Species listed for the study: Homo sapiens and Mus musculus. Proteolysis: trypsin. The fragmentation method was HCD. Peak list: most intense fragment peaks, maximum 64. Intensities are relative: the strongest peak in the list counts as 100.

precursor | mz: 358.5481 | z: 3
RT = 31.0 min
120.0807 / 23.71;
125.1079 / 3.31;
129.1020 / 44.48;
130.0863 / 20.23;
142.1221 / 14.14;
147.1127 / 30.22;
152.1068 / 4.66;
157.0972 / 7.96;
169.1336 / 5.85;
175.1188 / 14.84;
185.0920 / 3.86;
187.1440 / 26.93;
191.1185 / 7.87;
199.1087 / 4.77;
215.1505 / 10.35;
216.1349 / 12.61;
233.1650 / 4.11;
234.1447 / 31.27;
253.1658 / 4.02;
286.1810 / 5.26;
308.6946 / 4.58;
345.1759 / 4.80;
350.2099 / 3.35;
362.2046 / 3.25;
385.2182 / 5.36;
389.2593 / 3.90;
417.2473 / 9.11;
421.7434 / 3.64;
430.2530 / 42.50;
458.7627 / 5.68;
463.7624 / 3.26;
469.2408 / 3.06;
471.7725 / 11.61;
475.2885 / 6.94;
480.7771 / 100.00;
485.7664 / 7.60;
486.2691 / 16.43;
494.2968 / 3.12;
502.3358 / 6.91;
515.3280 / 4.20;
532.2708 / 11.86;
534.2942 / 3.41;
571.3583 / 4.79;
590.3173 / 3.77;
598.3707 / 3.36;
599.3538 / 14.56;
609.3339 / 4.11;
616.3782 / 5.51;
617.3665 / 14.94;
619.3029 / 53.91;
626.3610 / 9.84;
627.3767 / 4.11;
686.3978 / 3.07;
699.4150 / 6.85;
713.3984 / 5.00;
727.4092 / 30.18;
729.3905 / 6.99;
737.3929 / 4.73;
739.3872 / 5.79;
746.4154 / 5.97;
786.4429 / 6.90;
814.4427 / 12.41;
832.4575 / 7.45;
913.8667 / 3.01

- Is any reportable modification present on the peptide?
  Nope.

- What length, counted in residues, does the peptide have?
  Number of residues: 9.

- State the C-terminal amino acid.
  It is lysine (K).

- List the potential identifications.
  LTLRDLQSK - very high

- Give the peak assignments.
  y1+ (147.1127), y2+ (234.1447), y3+ (362.2046), y4+ (475.2885), y5+ (590.3173), y6+ (746.4154), y7++ (430.2530), y8++ (480.7771), b5+ (599.3538), y1-H2O+ (129.1020), y1-NH3+ (130.0863), y2-H2O+ (216.1349), y3-NH3+ (345.1759), y6-NH3+ (729.3905), y7-NH3++ (421.7434), y8-H2O++ (471.7725), a2+ (187.1440), a5+ (571.3583), internal LRD (385.2182), internal TLRD (486.2691)

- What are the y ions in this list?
  y1, y2, y3, y4, y5, y6, y7 and y8.

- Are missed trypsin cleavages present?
  No cut occurred after R4, so the count is 1.

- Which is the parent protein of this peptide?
  ADP-ribosylation factor-binding protein GGA1 (Gga1, Q8R0H9, Mus musculus), residues 452 to 460.

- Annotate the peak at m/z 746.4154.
  Assignment for m/z 746.4154: y6+, i.e. the last 6 residues (RDLQSK), charge 1+.